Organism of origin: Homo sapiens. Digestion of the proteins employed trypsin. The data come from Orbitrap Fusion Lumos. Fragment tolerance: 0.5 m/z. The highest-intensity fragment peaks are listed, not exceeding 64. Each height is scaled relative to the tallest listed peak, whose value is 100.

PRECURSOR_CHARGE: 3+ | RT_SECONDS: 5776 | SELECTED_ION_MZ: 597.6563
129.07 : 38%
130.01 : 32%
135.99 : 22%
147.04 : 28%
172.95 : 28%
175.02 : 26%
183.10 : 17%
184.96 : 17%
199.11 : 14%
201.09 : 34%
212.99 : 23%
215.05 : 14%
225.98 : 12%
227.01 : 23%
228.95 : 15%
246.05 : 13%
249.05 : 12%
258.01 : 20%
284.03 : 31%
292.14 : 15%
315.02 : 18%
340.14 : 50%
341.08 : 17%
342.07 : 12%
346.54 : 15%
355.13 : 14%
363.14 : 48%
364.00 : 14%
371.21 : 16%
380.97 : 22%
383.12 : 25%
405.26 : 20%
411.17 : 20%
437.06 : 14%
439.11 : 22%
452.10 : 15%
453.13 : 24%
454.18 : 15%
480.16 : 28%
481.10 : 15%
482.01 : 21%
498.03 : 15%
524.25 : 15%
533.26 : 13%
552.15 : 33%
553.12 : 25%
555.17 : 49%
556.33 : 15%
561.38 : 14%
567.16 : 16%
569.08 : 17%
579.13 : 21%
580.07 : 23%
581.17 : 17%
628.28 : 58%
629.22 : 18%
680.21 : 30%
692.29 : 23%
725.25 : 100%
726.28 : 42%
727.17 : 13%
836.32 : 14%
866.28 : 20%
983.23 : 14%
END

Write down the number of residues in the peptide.
17 amino acid residues.

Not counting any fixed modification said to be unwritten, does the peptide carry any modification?
No reportable modification.

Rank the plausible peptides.
  IPELVQEGAEPPEGVVK | very high, 99%

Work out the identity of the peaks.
{"y1-H2O": 129.07, "y1": 147.04, "a2": 183.10, "y2": 246.05, "b3": 340.14, "y7++": 363.14, "b4": 453.13, "b5": 552.15, "y6": 628.28, "y6 iso1": 629.22, "b6": 680.21, "y7": 725.25, "b8": 866.28}

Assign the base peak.
For m/z 725.25, the assignment is y7: the last 7 residues (PPEGVVK), charge 1+.